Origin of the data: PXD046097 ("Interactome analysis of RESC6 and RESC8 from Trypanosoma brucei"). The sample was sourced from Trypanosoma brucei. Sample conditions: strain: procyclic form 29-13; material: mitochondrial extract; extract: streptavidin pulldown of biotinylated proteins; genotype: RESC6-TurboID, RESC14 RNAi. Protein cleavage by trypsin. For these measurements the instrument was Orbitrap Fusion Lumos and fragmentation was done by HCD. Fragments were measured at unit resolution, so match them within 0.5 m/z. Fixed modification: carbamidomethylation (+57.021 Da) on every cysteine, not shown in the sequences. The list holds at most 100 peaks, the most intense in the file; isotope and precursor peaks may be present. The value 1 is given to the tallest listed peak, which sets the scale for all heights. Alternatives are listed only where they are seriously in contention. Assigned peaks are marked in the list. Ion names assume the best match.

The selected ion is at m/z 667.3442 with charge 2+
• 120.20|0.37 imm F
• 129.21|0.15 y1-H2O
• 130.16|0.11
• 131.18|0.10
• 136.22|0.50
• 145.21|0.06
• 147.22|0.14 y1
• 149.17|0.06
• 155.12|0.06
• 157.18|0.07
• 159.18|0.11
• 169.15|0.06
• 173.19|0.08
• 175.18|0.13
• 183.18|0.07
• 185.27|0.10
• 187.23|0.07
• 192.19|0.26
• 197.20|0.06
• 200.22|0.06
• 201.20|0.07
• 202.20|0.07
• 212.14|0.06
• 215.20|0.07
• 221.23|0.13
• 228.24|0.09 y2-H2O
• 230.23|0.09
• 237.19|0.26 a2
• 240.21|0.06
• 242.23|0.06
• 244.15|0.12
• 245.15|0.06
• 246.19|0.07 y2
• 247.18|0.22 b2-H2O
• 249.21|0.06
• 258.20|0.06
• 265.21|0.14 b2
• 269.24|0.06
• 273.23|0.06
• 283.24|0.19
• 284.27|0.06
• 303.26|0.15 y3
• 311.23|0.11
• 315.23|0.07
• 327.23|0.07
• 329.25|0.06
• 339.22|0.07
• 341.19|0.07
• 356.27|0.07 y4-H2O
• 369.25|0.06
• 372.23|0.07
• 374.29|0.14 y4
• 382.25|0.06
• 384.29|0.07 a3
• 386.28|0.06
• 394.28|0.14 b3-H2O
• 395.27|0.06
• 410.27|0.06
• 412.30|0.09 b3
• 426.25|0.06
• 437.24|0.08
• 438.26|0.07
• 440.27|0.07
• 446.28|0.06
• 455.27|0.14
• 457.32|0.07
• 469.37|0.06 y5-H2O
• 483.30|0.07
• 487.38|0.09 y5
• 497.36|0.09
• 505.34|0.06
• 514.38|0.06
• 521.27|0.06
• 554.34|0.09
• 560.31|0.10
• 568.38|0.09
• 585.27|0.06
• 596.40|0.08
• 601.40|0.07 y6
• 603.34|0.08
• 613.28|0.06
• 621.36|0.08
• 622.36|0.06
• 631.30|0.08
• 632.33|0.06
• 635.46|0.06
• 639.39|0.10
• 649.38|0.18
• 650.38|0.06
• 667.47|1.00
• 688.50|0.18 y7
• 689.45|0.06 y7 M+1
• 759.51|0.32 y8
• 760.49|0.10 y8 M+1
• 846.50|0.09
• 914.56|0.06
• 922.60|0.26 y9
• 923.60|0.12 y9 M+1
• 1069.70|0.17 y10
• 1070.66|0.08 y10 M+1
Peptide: YTFYASNLAGVK
Estimated probability: 99%
Could also be: none
Modifications: none; Elemental formula: C63H92N14O18; Share of listed intensity explained: 33%; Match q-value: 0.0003; Residues the ladder does not order: Y1-T2